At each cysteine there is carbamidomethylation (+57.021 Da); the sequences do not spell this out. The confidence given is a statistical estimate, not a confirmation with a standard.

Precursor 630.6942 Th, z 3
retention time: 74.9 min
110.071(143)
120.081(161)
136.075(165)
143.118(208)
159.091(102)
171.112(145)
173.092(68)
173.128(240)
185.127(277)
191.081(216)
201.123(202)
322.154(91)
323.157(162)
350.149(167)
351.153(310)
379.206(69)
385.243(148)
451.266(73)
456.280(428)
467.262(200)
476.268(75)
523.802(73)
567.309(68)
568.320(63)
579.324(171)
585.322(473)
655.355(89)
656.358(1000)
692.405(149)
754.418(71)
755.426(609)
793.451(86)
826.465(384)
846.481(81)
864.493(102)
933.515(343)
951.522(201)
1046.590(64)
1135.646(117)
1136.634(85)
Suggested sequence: SILHQLTASLAVAEASLR[Label:13C(6)15N(4)], probability 0.99
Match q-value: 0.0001
Source protein: Serine/threonine-protein kinase haspin (HASPIN, Q8TF76)
Position in protein: 627-644
Protein's organism: Homo sapiens
Measured neutral mass: 1889.061 Da
Residues whose order the peaks leave open: S1-I2, L3-H4, S16-L17
Fragment matches:
110.071(143) <imm(H)>
120.081(161) <?>
136.075(165) <?>
143.118(208) <internal AV-CO>
159.091(102) <?>
171.112(145) <internal AV>
173.092(68) <internal TA>
173.128(240) <a2>
185.127(277) <y1>
191.081(216) <?>
201.123(202) <b2>
322.154(91) <?>
323.157(162) <?>
350.149(167) <?>
351.153(310) <?>
379.206(69) <internal LHQ>
385.243(148) <y3>
451.266(73) <b4>
456.280(428) <y4>
467.262(200) <b9-H2O(2+)>
476.268(75) <b9(2+)>
523.802(73) <b10-H2O(2+)>
567.309(68) <y5-H2O>
568.320(63) <?>
579.324(171) <b5>
585.322(473) <y5>
655.355(89) <?>
656.358(1000) <y6>
692.405(149) <b6>
754.418(71) <?>
755.426(609) <y7>
793.451(86) <b7>
826.465(384) <y8>
846.481(81) <b8-H2O>
864.493(102) <b8>
933.515(343) <b9-H2O>
951.522(201) <b9>
1046.590(64) <b10-H2O>
1135.646(117) <b11>
1136.634(85) <?>

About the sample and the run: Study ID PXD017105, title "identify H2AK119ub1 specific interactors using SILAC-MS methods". The sample comes from Homo sapiens. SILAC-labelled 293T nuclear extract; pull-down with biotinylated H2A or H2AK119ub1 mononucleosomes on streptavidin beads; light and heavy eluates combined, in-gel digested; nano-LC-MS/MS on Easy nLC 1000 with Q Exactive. Sample details: strain: HEK293T; material: nuclear extract pull-down; extract: mononucleosome pull-down, in-gel digest; bait: H2AK119ub1 mononucleosome and unmodified H2A mononucleosome mixed. Protein digestion was performed with trypsin. Mass spectrometer: Q Exactive. Fragmentation method: HCD.